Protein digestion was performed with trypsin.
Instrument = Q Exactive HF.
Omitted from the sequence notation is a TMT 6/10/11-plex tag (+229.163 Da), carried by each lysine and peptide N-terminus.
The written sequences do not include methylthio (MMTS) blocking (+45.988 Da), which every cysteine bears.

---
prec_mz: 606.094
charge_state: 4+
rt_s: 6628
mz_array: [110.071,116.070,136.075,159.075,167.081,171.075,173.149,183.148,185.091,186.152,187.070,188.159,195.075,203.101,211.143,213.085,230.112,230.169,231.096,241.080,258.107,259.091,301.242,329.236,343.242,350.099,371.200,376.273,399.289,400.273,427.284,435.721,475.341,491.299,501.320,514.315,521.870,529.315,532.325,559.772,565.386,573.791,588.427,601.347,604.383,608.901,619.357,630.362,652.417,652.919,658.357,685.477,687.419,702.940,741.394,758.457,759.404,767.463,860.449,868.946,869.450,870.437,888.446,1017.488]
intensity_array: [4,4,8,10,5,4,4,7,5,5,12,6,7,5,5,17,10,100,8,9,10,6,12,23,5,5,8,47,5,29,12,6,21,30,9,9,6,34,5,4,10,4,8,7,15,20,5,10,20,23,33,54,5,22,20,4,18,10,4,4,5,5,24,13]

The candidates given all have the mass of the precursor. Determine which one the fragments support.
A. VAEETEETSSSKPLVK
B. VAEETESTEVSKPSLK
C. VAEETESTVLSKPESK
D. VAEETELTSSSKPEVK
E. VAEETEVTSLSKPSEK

Choice A (VAEETEETSSSKPLVK).

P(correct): 99%
Peak assignments: 183.148 is internal PL-CO, 203.101 is internal ET-CO, 211.143 is internal PL, 213.085 is internal ET-H2O, 230.169 is tag ion, 231.096 is internal ET, 241.080 is internal EE-H2O, 259.091 is internal EE, 301.242 is a(1)+, 329.236 is b(1)+, 343.242 is y(4)++, 376.273 is y(1)+, 400.273 is b(2)+, 475.341 is y(2)+, 501.320 is a(3)+, 514.315 is internal SSK-H2O, 521.870 is y(5)++, 529.315 is b(3)+, 532.325 is internal SSK, 565.386 is y(6)++, 588.427 is y(3)+, 608.901 is y(7)++, 619.357 is internal SSSK, 630.362 is a(4)+, 652.417 is y(8)++, 652.919 is y(8)++ M+1, 658.357 is b(4)+, 685.477 is y(4)+, 702.940 is y(9)++, 741.394 is b(5)-H2O+, 758.457 is y(10)-H2O++, 759.404 is b(5)+, 767.463 is y(10)++, 860.449 is a(6)+, 868.946 is b(12)++, 869.450 is b(12)++ M+1, 870.437 is b(6)-H2O+, 888.446 is b(6)+, 1017.488 is b(7)+